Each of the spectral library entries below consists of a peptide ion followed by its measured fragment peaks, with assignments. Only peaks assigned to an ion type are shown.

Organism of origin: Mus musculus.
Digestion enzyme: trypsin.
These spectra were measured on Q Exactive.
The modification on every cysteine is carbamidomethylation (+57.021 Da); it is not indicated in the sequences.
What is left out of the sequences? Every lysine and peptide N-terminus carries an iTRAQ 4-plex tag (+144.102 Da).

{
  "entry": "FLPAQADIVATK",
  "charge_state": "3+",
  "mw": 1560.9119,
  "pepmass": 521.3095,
  "mz": [101.071,120.081,145.108,291.214,292.178,297.155,392.263,405.262,445.290,463.300,483.220,562.369,573.352,701.410,772.448,887.475],
  "I": [10,35,34,100,10,7,42,44,13,55,18,39,37,17,7,47],
  "ann": ["immonium Q","immonium F","whole tag","y1","b1","int. PAQ","y2","b2","y3-H2O","y3","int. PAQAD","y4","b4","b5","b6","b7"]
}
Est. probability: 99%

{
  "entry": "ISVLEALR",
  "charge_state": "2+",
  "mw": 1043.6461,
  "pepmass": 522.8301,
  "mz": [102.055,112.087,145.108,157.134,158.093,175.119,185.129,187.108,201.087,230.198,243.134,258.193,271.177,282.181,288.203,300.192,314.171,327.215,342.215,345.226,359.240,416.299,426.283,429.234,444.293,471.256,488.283,513.826,529.385,557.380,584.341,601.367,686.422,700.436,757.461,769.458,770.445,787.468,870.543],
  "I": [1,2,31,2,7,36,2,3,2,8,4,9,8,3,3,4,6,2,5,7,20,6,5,4,16,2,9,4,2,10,3,19,16,13,11,3,2,100,2],
  "ann": ["immonium E","immonium R-NH3","whole tag","int. AL-CO","y1-NH3","y1","int. AL","int. SV","int. EA","a1","int. LE","b1","y2-NH3","int. SVL-H2O","y2","int. SVL","int. LEA","b2-H2O","y3-NH3","b2","y3","a3","b3-H2O","int. SVLE","b3","y4-NH3","y4","p-H2O^2","a4","b4","y5-NH3","y5","b5","y6","b6","y7-H2O","y7-NH3","y7","b7"]
}
Est. probability: 99%

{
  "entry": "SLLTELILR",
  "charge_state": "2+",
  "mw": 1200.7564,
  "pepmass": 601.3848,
  "mz": [102.055,145.108,158.092,175.119,199.181,204.145,215.139,227.176,231.097,232.141,271.176,288.203,317.230,327.215,344.181,345.225,384.260,401.288,430.315,457.265,458.309,514.371,541.347,559.359,592.380,643.414,670.390,688.401,744.462,801.486,857.546,914.566,970.630],
  "I": [6,30,11,92,10,18,7,10,7,56,23,11,15,7,20,56,6,8,18,20,29,39,16,6,10,27,13,52,100,39,75,5,81],
  "ann": ["immonium E","whole tag","y1-NH3","y1","int. LL-CO","a1","int. LT","int. LL","int. TE","b1","y2-NH3","y2","a2","b2-H2O","int. LTE","b2","y3-NH3","y3","a3","int. LLTE","b3","y4","b4-H2O","b4","p-H2O^2","y5","b5-H2O","b5","y6","b6","y7","b7","y8"]
}
Est. probability: 99%

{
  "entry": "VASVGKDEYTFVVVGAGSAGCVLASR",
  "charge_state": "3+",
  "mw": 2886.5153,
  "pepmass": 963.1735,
  "mz": [120.081,136.076,145.108,175.119,244.177,402.246,473.284,537.805,619.338,660.856,669.861,734.390,743.395,762.394,792.928,833.428,920.460,945.562,977.482,1048.515,1105.540,1204.607,1237.661,1303.678],
  "I": [26,29,52,32,16,15,35,40,39,100,80,37,49,23,26,17,13,13,33,21,85,47,11,22],
  "ann": ["immonium F","immonium Y","whole tag","y1","b1","b3","b7^2","b8^2","b9^2","b10-H2O^2","b10^2","b11-H2O^2","b11^2","y7","b12^2","y8","y9","b7","y10","y11","y12","y13","b9","y14"]
}
Est. probability: 99%